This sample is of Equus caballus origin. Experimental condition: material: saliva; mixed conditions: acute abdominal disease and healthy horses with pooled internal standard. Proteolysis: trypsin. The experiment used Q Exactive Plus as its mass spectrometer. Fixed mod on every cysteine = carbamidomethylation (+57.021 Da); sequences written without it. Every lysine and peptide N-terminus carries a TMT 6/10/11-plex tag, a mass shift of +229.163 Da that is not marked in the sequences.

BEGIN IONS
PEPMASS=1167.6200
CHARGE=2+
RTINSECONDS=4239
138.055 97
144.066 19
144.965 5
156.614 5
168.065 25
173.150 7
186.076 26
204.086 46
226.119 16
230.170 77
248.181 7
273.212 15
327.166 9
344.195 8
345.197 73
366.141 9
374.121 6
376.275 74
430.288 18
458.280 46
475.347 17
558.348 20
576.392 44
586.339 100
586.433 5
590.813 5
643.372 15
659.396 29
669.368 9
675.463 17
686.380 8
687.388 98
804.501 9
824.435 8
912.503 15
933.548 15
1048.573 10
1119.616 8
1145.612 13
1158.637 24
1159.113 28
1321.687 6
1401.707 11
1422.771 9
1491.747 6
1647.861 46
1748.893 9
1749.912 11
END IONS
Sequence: DLQTPQTTTADEEVTVK (0.90)
Molecular formula: C94[13C]8H170N22[15N]2O37
Calculated monoisotopic mass: 2333.2368 Da
Mass error: -4.9 ppm
Intensity explained: 72%
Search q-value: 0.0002
Species: Equus caballus
Neutral mass: 2333.225 Da
Peptide ends: one end was not made by the enzyme
Order not fixed by the main ion series: P5-Q6
Annotation:
376.28 y1
475.35 y2
576.39 y3
675.46 y4
804.50 y5
933.55 y6
1048.57 y7
1119.62 y8
1321.69 y10
1422.77 y11
1647.86 y13
824.44 y13 2+
1748.89 y14
345.20 b1
458.28 b2
586.34 b3
687.39 b4
912.50 b6
1401.71 b11
669.37 b4-H2O
430.29 a2
558.35 a3
659.40 a4
1158.64 precursor-H2O 2+
1159.11 precursor-NH3 2+
226.12 int PQ
327.17 int QTP
374.12 int DEE
230.17 whole tag